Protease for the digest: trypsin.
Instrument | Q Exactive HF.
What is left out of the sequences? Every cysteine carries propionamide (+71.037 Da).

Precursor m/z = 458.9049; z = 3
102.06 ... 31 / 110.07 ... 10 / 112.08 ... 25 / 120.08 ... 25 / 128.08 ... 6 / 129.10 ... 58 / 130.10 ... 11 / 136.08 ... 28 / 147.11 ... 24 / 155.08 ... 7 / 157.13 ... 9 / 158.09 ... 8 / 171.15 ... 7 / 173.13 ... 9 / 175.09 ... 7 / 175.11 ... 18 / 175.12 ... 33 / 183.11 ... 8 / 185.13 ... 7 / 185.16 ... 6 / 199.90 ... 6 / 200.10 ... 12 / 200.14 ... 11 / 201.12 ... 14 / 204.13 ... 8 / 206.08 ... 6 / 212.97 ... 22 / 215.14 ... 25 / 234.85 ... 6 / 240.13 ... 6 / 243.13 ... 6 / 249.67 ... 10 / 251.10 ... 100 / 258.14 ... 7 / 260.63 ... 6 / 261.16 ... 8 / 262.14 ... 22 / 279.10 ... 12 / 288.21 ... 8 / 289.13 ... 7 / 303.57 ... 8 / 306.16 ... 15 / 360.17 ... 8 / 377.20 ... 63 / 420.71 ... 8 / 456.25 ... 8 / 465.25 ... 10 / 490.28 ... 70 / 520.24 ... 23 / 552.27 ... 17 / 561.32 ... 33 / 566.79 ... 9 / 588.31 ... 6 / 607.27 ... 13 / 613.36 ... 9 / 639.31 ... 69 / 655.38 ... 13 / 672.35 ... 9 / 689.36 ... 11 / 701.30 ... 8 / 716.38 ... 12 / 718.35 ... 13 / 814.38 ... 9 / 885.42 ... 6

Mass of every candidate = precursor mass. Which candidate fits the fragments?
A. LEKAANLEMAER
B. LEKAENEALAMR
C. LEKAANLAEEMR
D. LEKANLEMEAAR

Option B. Count the b and y ions that match: 3 for A, 9 for B, 4 for C and 4 for D.

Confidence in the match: 99%
Peak annotations: y1 = 175.12; y2 = 306.16; y3 = 377.20; y4 = 490.28; y5 = 561.32; y10²⁺ = 566.79; b2 = 243.13; b7 = 814.38; b8 = 885.42; y1-NH3 = 158.09; y2-NH3 = 289.13; y3-NH3 = 360.17; y6-H2O = 672.35; a2 = 215.14; imm E = 102.06